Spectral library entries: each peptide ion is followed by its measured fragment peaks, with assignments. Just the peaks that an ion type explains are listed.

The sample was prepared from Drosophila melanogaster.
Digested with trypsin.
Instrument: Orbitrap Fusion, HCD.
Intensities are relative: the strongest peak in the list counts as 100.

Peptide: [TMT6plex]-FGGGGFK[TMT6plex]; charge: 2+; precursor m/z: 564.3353
120.08, 2 [imm. F] | 230.17, 100 [whole tag] | 349.24, 16 [a1] | 376.28, 32 [y1] | 377.24, 19 [b1] | 434.26, 8 [b2] | 491.28, 6 [b3] | 520.31, 2 [a4]
523.34, 7 [y2] | 548.30, 6 [b4] | 555.33, 2 [precursor-H2O++] | 577.33, 2 [a5] | 580.36, 7 [y3] | 605.32, 10 [b5] | 637.39, 8 [y4] | 694.41, 12 [y5]
724.40, 11 [a6] | 751.43, 43 [y6] | 752.39, 9 [b6]
Estimated confidence: 99%

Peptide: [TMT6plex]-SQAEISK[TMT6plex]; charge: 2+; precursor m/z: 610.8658
200.10, 1 [QA internal] | 230.17, 100 [whole tag] | 289.21, 13 [a1] | 317.20, 31 [b1] | 329.15, 3 [QAE internal] | 376.28, 26 [y1] | 417.27, 13 [a2] | 427.25, 5 [b2-H2O]
445.26, 33 [b2] | 445.30, 2 [y2-H2O] | 463.31, 50 [y2] | 488.30, 12 [a3] | 516.30, 25 [b3] | 576.39, 35 [y3] | 601.86, 16 [precursor-H2O++] | 617.35, 16 [a4]
627.33, 2 [b4-H2O] | 645.34, 76 [b4] | 687.43, 4 [y4-H2O] | 705.44, 22 [y4] | 730.43, 9 [a5] | 758.43, 33 [b5] | 776.47, 27 [y5] | 817.46, 2 [a6]
827.45, 2 [b6-H2O] | 845.46, 15 [b6] | 886.52, 3 [y6-H2O] | 887.51, 5 [y6-NH3] | 904.53, 12 [y6]
Estimated confidence: 99%

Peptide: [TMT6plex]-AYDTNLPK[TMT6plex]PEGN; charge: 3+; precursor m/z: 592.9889
133.06, 7 [y1] | 173.06, 4 [y2-NH3] | 190.08, 4 [y2] | 199.11, 21 [PE-CO internal] | 227.10, 30 [PE internal] | 230.17, 65 [whole tag] | 273.21, 6 [a1] | 284.12, 12 [PEG internal]
301.11, 4 [y3-H2O] | 301.21, 14 [b1] | 319.12, 4 [y3] | 398.17, 4 [y4-H2O] | 399.15, 11 [y4-NH3] | 416.18, 43 [y4] | 427.32, 8 [PK[TMT6plex]-CO internal] | 435.75, 5 [y6++]
436.28, 3 [a2] | 455.32, 36 [PK[TMT6plex] internal] | 464.27, 16 [b2] | 568.40, 3 [LPK[TMT6plex] internal] | 579.30, 53 [b3] | 652.35, 3 [a4] | 662.33, 14 [b4-H2O] | 672.88, 7 [b8-NH3++]
680.35, 31 [b4] | 681.40, 30 [b8++] | 738.44, 4 [PK[TMT6plex]PEG internal] | 766.39, 22 [a5] | 773.44, 10 [y5] | 776.38, 8 [b5-H2O] | 794.39, 100 [b5] | 853.46, 11 [y6-NH3]
870.49, 46 [y6] | 879.48, 9 [a6] | 907.47, 18 [b6]
Estimated confidence: 99%

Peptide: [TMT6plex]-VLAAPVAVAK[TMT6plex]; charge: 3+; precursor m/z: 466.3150
143.12, 5 [VA-CO internal] | 169.13, 7 [PV-CO internal] | 171.11, 2 [VA internal] | 197.13, 4 [PV internal] | 230.17, 11 [whole tag] | 268.17, 3 [APV internal] | 301.24, 4 [a1] | 329.24, 9 [b1]
376.28, 24 [y1] | 414.33, 1 [a2] | 442.32, 12 [b2] | 447.31, 53 [y2] | 485.36, 2 [a3] | 513.36, 37 [b3] | 546.38, 20 [y3] | 556.40, 4 [a4]
584.40, 100 [b4] | 617.42, 22 [y4] | 681.45, 3 [b5] | 716.49, 3 [y5] | 752.52, 3 [a6] | 780.52, 11 [b6] | 851.56, 7 [b7]
Estimated confidence: 99%

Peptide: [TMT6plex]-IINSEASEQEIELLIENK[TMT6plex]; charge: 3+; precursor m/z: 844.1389
199.07, 13 [SE-H2O internal] | 199.18, 9 [LL-CO internal] | 215.14, 15 [EI-CO internal] | 217.08, 15 [SE internal] | 225.12, 7 [EI-H2O internal] | 227.18, 6 [LL internal] | 230.17, 90 [whole tag] | 240.10, 20 [EQ-H2O internal]
243.13, 26 [EI internal] | 258.11, 42 [EQ internal] | 315.26, 8 [a1] | 343.25, 19 [b1] | 345.14, 11 [SEQ internal] | 356.22, 7 [IEL internal] | 376.28, 69 [y1] | 456.34, 19 [b2]
473.29, 10 [y2-NH3] | 474.18, 9 [SEQE internal] | 490.32, 77 [y2] | 570.38, 22 [b3] | 601.35, 12 [y3-H2O] | 619.36, 100 [y3] | 657.41, 19 [b4] | 732.44, 100 [y4]
758.46, 9 [a5] | 786.46, 65 [b5] | 829.50, 6 [a6] | 857.49, 89 [b6] | 926.51, 22 [b7-H2O] | 944.52, 51 [b7] | 958.61, 18 [y6] | 1045.57, 7 [a8]
1055.56, 15 [b8-H2O] | 1073.57, 59 [b8] | 1087.65, 18 [y7] | 1201.62, 22 [b9] | 1330.67, 36 [b10] | 1331.67, 38 [b10 isotope]
Estimated confidence: 99%